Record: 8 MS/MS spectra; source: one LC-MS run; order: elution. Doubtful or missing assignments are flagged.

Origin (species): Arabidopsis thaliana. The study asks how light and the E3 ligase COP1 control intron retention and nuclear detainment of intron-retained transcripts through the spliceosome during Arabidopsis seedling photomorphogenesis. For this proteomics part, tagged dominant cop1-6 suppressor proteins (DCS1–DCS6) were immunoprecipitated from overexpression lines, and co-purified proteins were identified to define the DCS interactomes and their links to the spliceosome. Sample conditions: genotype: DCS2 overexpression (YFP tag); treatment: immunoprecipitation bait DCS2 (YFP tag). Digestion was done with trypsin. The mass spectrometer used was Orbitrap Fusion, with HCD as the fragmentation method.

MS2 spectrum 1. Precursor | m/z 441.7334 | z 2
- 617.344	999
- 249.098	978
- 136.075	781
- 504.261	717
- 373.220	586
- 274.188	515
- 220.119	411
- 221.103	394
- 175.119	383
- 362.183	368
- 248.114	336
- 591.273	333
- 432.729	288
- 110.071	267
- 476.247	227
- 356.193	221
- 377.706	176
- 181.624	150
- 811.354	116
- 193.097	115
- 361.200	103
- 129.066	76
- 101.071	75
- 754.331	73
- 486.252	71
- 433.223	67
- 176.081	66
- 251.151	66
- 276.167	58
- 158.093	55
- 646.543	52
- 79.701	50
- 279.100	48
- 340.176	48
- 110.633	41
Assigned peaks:
175.12 y1
276.17 y2
373.22 y3
504.26 y4
617.34 y5
377.71 y6++
158.09 y1-NH3
356.19 y3-NH3
486.25 y4-H2O
248.11 b2-H2O
249.10 b2-NH3
361.20 b3-H2O
362.18 b3-NH3
101.07 a1
432.73 precursor-H2O++
433.22 precursor-NH3++
251.15 int HL
110.07 imm H
Best hit: QHLMPTR [near certain]
PTMs: none
Formula: C37H63N13O10S

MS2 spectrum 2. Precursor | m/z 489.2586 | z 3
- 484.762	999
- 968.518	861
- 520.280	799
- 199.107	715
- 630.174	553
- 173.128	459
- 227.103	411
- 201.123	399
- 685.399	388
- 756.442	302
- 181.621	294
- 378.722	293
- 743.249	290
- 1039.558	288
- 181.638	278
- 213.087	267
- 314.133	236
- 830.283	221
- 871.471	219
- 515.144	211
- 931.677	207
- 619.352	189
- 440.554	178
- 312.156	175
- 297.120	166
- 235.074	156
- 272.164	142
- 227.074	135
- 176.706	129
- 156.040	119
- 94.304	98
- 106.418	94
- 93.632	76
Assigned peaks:
685.40 y6
756.44 y7
378.72 y7++
871.47 y8
968.52 y9
484.76 y9++
1039.56 y10
520.28 y10++
227.10 b2
314.13 b3
199.11 a2
173.13 int SI-CO
201.12 int SI
213.09 int PD
Best hit: PESIAPDAPRPTSK [near certain]
PTMs: none
Formula: C63H104N18O22

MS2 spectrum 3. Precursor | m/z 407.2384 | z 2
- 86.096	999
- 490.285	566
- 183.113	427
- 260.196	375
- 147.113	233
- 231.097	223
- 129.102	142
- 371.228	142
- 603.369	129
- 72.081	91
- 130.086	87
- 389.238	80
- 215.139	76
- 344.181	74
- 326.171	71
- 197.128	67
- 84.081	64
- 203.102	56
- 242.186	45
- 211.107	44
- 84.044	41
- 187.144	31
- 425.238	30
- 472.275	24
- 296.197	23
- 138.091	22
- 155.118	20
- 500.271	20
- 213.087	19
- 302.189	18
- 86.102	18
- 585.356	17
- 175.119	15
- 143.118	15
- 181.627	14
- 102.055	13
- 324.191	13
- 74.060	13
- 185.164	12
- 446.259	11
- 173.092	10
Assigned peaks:
147.11 y1
260.20 y2
389.24 y3
490.29 y4
603.37 y5
302.19 y5++
211.11 b2
324.19 b3
425.24 b4
129.10 y1-H2O
130.09 y1-NH3
242.19 y2-H2O
371.23 y3-H2O
472.28 y4-H2O
585.36 y5-H2O
84.04 a1
183.11 a2
296.20 a3
187.14 int IT-CO
197.13 int IT-H2O
203.10 int TE-CO
213.09 int TE-H2O
215.14 int IT
231.10 int TE
326.17 int ITE-H2O
344.18 int ITE
72.08 imm V
74.06 imm T
84.08 imm K-NH3
86.10 imm L/I
102.06 imm E
Best hit: E[-18.0106]VITELK [toss-up]; E[-18.0106]VLTELK [toss-up]
Leucine and isoleucine cannot be told apart here.

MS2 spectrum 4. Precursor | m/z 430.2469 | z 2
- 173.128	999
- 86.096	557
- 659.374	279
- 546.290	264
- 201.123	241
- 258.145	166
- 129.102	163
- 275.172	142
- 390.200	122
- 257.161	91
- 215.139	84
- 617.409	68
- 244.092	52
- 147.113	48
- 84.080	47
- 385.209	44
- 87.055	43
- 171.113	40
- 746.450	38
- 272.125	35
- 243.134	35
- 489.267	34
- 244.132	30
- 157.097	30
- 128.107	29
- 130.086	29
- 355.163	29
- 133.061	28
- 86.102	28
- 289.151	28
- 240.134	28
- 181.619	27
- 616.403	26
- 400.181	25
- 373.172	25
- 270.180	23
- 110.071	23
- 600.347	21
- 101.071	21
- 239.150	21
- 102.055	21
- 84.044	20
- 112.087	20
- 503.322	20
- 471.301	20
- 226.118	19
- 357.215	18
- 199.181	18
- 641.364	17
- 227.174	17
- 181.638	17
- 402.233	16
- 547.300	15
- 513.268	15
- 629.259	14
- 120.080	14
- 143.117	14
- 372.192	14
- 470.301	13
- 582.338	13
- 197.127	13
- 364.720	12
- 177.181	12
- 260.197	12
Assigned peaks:
147.11 y1
275.17 y2
390.20 y3
489.27 y4
546.29 y5
659.37 y6
201.12 b2
470.30 b5
129.10 y1-H2O
130.09 y1-NH3
257.16 y2-H2O
258.15 y2-NH3
372.19 y3-H2O
373.17 y3-NH3
641.36 y6-H2O
173.13 a2
143.12 int LG-CO
157.10 int GV
171.11 int LG
199.18 int LL-CO
227.17 int LL
244.09 int DQ
270.18 int LGV
272.13 int GVD
385.21 int LGVD
400.18 int GVDQ
84.04 imm Q-NH3
84.08 imm K-NH3
86.10 imm L/I
101.07 imm Q
Best hit: SLLGVDQK [near certain]
PTMs: none
Formula: C37H66N10O13

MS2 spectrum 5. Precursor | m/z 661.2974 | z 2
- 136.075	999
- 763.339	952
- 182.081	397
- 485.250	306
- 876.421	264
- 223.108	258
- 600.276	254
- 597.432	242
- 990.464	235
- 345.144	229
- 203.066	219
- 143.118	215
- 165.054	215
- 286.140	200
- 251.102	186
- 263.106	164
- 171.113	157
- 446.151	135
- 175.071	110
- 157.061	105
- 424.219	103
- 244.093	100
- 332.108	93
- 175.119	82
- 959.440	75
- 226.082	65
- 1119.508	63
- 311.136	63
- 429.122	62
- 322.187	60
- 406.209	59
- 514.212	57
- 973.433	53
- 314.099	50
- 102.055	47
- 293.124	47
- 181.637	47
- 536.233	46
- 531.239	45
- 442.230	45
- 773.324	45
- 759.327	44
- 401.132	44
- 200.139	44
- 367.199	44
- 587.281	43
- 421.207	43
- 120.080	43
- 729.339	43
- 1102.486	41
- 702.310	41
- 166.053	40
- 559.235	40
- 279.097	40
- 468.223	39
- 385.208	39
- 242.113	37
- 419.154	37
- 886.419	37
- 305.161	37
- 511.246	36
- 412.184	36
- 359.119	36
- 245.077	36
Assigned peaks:
182.08 y1
345.14 y2
729.34 y6
171.11 b2
286.14 b3
536.23 b5
759.33 b8-H2O
959.44 b10-H2O
143.12 a2
242.11 int SGP
385.21 int PSLS
136.08 imm Y
Best hit: AVDYSGPSLSYY [near certain]
PTMs: none
Formula: C61H84N12O21

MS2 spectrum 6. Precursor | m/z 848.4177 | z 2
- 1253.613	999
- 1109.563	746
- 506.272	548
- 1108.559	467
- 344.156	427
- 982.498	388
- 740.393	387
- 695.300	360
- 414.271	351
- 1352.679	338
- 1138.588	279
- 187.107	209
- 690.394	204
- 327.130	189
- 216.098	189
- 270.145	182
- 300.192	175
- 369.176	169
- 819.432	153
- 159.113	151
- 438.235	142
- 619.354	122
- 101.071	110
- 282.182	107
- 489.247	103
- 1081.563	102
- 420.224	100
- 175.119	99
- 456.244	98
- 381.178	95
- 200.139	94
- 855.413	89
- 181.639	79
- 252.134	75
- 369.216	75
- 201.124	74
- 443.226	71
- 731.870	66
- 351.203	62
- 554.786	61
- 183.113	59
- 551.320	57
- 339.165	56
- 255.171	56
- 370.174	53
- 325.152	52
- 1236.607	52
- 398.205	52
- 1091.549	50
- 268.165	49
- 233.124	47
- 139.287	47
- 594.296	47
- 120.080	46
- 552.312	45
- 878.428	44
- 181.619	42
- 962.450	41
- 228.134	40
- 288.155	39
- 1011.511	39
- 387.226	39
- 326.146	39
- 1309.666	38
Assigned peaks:
175.12 y1
506.27 y4
619.35 y5
690.39 y6
819.43 y7
982.50 y8
1081.56 y9
1138.59 y10
1253.61 y11
1352.68 y12
216.10 b2
344.16 b3
443.23 b4
489.25 y4-NH3
731.87 y13-H2O++
326.15 b3-H2O
327.13 b3-NH3
200.14 int QV-CO
228.13 int QV
282.18 int ALP
369.22 int ALPS
101.07 imm Q
120.08 imm F
Best hit: TNQVN[+0.9840]GVYEALPSFR [near certain]
PTMs: deamidation on N5
Formula: C75H114N20O25

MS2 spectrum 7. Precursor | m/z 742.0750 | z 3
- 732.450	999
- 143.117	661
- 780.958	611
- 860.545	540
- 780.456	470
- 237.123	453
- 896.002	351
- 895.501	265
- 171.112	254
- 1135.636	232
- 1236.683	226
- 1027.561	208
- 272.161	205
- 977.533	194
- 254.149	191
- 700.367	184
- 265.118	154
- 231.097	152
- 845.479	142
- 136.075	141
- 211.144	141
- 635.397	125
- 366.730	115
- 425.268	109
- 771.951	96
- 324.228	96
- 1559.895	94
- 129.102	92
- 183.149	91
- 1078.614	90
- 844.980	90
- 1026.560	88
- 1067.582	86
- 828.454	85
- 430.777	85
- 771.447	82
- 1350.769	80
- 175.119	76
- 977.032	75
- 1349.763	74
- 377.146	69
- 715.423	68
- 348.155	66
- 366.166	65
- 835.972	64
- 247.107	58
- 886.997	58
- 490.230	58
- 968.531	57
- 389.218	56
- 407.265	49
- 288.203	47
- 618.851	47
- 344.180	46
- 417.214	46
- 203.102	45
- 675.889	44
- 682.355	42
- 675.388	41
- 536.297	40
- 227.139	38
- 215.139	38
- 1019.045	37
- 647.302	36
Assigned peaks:
175.12 y1
288.20 y2
635.40 y5
732.45 y6
366.73 y6++
860.55 y7
430.78 y7++
1078.61 y8
1135.64 y9
1236.68 y10
618.85 y10++
1349.76 y11
675.39 y11++
1559.90 y13
780.46 y13++
844.98 y14++
895.50 y15++
977.03 y16++
1027.56 y17++
171.11 b2
272.16 b3
715.42 y6-NH3
771.45 y13-H2O++
835.97 y14-H2O++
1019.05 y17-NH3++
254.15 b3-H2O
417.21 b4-H2O
647.30 b6-H2O
143.12 a2
183.15 int PL-CO
203.10 int TE-CO
211.14 int PL
215.14 int IT
231.10 int TE
237.12 int TY-CO
247.11 int TY-H2O
265.12 int TY
324.23 int PLL
348.16 int TYT-H2O
366.17 int TYT
377.15 int TGW[+31.9898]
490.23 int LTGW[+31.9898]
700.37 int PLLTGW[+31.9898]
136.08 imm Y
675.89 y11++ isotope
771.95 y13-H2O++ isotope
780.96 y13++ isotope
845.48 y14++ isotope
896.00 y15++ isotope
1350.77 y11 isotope
Best hit: GITYTEPLLTGW[+31.9898]KPPLHIR [very likely]
PTMs: dioxidation on W12
Formula: C104H162N26O28
Taxon: Arabidopsis thaliana

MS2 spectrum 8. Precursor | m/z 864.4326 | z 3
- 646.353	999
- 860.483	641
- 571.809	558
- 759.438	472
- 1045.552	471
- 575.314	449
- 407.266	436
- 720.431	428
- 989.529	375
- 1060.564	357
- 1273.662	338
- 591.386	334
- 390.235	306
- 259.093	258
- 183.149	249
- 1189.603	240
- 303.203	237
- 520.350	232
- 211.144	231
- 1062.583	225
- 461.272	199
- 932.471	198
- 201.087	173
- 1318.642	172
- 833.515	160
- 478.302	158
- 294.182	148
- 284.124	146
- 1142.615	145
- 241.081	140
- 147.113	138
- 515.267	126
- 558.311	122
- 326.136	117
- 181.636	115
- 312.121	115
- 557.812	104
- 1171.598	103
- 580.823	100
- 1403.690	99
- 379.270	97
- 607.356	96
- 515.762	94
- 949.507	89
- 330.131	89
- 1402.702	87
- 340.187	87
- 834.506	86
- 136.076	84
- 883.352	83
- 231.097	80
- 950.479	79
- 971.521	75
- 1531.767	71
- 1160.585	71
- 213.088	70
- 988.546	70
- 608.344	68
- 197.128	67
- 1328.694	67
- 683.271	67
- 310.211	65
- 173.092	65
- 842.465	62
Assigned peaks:
147.11 y1
303.20 y3
390.24 y4
461.27 y5
575.31 y6
646.35 y7
759.44 y8
860.48 y9
989.53 y10
1060.56 y11
1189.60 y12
1318.64 y13
211.14 b2
407.27 b4
520.35 b5
591.39 b6
720.43 b7
833.52 b8
1045.55 b10
1142.62 b11
1273.66 b12
1402.70 b13
971.52 y10-H2O
1171.60 y12-H2O
183.15 a2
379.27 a4
173.09 int AE-CO
197.13 int PV
201.09 int AE
213.09 int DP
231.10 int ET
241.08 int EE-H2O
259.09 int EE
294.18 int PPV
310.21 int PVL
312.12 int EEA-H2O
326.14 int LN[-17.0265]D
330.13 int EEA
478.30 int PPVLA
Best hit: IPPVLAELN[-17.0265]DPMEEAETIANASGVK [likely]